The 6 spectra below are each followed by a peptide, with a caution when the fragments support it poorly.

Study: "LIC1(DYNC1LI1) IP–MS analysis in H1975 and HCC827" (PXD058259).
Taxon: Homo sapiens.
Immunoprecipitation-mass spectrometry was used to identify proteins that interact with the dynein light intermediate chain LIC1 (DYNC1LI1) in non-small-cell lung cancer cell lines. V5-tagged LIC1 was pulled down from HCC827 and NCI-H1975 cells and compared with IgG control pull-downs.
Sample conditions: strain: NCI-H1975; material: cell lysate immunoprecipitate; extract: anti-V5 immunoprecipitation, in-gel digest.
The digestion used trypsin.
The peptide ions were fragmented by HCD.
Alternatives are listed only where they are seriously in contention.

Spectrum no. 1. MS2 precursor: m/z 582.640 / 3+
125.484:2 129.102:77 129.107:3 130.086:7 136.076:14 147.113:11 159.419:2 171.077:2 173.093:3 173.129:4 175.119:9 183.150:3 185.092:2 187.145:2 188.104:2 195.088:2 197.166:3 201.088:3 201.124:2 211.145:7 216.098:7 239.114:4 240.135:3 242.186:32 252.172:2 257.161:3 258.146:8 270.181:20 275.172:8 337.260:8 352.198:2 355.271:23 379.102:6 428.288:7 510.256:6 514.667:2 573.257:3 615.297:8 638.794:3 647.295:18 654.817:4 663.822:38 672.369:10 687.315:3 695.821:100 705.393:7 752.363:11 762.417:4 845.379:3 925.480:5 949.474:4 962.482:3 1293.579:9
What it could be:
- LKIPPEEM(+15.99)KQMEQK at M+1 [0.65]
- LKIPPEEMKQM(+15.99)EQK at M+1 [0.25]
Too few site-determining ions to place the modification firmly.
Ions assigned (top candidate):
129.102 y1-H2O+
130.086 y1-NH3+
147.113 y1+
183.150 int. IP-CO
211.145 int. IP
242.186 b2+
257.161 y2-H2O+
258.146 y2-NH3+
275.172 y2+
337.260 b3-H2O+
355.271 b3+
615.297 y10-CH4SO++
647.295 y10++
663.822 y11-CH4SO++
687.315 y11-NH3++
695.821 y11++
752.363 y12++
1293.579 y10+

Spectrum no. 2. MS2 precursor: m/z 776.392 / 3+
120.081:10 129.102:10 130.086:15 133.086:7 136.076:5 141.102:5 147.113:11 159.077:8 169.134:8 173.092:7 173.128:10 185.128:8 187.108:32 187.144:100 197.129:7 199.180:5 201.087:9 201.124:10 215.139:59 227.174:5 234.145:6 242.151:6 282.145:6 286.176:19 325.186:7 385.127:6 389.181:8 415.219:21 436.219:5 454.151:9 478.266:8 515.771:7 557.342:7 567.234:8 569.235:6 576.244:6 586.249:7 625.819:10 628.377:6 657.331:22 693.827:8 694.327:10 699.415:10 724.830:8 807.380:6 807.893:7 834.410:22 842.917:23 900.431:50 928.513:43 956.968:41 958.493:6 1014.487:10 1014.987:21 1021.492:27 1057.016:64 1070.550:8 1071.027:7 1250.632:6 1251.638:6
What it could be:
- TLAEIN(+0.98)ANRADAEEEAATRIPA [0.75]
- TLAEINAN(+0.98)RADAEEEAATRIPA [0.10]
- other [0.15]
Too few site-determining ions to place the modification firmly.
Ions assigned (top candidate):
173.092 int. AT
185.128 int. LA
187.108 y2+
187.144 a2+
197.129 b2-H2O+
201.087 int. AE
215.139 b2+
286.176 b3+
415.219 b4+
557.342 y5+
628.377 y6+
699.415 y7+
834.410 y16-NH3++
842.917 y16++
900.431 y17++
956.968 y18++
1014.487 b19++
1014.987 b19++ 13C
1021.492 y19++
1057.016 y20++
1071.027 b20++

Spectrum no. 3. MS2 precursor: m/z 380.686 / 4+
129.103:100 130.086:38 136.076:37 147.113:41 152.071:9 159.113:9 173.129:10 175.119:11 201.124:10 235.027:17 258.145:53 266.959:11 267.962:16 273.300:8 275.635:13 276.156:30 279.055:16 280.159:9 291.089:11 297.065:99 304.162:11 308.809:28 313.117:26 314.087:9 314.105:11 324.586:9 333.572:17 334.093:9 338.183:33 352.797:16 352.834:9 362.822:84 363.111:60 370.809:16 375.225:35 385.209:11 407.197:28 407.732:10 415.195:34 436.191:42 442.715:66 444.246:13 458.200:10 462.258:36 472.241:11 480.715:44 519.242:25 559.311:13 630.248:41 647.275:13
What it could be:
- ADRDGDKMAPSVEK at M+1 [0.99]
Ions assigned:
129.103 y1-H2O+
130.086 y1-NH3+
147.113 y1+
258.145 y2-H2O+
276.156 y2+
280.159 y5++
375.225 y3+
415.195 b12+++
436.191 b8-H2O++
444.246 y4-H2O+
458.200 b4+
462.258 y4+
480.715 b9++
559.311 y5+
630.248 b6+

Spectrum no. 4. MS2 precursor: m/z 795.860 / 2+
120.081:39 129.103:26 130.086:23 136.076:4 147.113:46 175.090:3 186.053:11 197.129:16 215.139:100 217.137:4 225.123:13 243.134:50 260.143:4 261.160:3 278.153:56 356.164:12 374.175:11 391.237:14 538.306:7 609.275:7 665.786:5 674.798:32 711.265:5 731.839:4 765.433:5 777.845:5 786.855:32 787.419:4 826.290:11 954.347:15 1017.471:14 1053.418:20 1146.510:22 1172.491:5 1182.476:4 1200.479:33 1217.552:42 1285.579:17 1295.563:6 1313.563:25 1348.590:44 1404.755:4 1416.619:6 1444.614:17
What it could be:
- EIMAEDDQVFLMK and a sodium ion in place of a proton (+21.982 Da), position not fixed by the fragments [0.90]
Ions assigned:
120.081 imm(F)
129.103 y1-H2O+
130.086 y1-NH3+
147.113 y1+
215.139 a2+
225.123 b2-H2O+
243.134 b2+
260.143 y2-H2O+
261.160 int. FL
278.153 y2+
356.164 b3-H2O+
374.175 b3+
391.237 y3+
538.306 y4+
609.275 y10++
674.798 y11++
711.265 b6+
765.433 y6+
786.855 prec-H2O++
826.290 b7+
954.347 b8+
1017.471 y8+
1053.418 b9+
1146.510 y9+
1172.491 a10+
1182.476 b10-H2O+
1200.479 b10+
1217.552 y10+
1285.579 a11+
1295.563 b11-H2O+
1313.563 b11+
1348.590 y11+
1416.619 a12+
1444.614 b12+

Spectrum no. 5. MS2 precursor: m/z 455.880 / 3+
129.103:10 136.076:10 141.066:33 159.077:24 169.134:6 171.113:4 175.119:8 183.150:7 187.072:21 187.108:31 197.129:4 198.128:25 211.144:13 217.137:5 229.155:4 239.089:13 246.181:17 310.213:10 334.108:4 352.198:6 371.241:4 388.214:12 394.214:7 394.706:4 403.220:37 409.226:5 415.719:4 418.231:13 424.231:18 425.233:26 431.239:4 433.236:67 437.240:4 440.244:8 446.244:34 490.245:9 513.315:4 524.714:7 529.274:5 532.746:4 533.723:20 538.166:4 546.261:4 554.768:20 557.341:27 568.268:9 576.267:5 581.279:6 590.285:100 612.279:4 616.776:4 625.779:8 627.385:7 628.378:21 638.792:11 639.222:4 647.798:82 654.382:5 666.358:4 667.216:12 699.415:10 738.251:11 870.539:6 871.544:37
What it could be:
- ADAEEEAATRIPA + a sodium ion in place of a proton (+21.982 Da) (site open) [0.90]
Ions assigned:
159.077 a2+
183.150 int. IP-CO
187.072 b2+
187.108 y2+
211.144 int. IP
371.241 int. TRI
490.245 y9++
524.714 b10-H2O++
533.723 b10++
554.768 y10++
557.341 y5+
581.279 y11-H2O++
590.285 y11++
628.378 y6+
638.792 b12++
639.222 a6+
647.798 y12++
667.216 b6+
699.415 y7+
738.251 b7+

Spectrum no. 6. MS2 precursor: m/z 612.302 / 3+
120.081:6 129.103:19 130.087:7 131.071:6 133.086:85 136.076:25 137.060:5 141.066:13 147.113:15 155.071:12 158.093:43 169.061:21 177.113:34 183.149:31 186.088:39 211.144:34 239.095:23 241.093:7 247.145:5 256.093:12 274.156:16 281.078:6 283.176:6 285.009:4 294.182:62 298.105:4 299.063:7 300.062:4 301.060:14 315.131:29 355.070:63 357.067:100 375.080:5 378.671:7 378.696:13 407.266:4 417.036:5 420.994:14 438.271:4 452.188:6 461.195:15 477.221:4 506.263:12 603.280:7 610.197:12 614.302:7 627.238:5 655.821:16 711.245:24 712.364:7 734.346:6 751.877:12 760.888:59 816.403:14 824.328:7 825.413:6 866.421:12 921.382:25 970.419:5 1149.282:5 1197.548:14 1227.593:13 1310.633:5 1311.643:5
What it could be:
- NAEPLINLDVNNPDFK and a sodium ion in place of a proton (+21.982 Da), position not fixed by the fragments [0.90]
Ions assigned:
120.081 imm(F)
129.103 y1-H2O+
130.087 y1-NH3+
147.113 y1+
158.093 a2+
169.061 b2-NH3+
186.088 b2+
294.182 y2+
298.105 b3-NH3+
315.131 b3+
438.271 int. PLIN
506.263 y4+
603.280 y5-NH3+
655.821 y11++
712.364 y12++
734.346 y6+
760.888 y13++
825.413 y14++
970.419 y8+
1197.548 y10+
1310.633 y11+
1311.643 b12-H2O+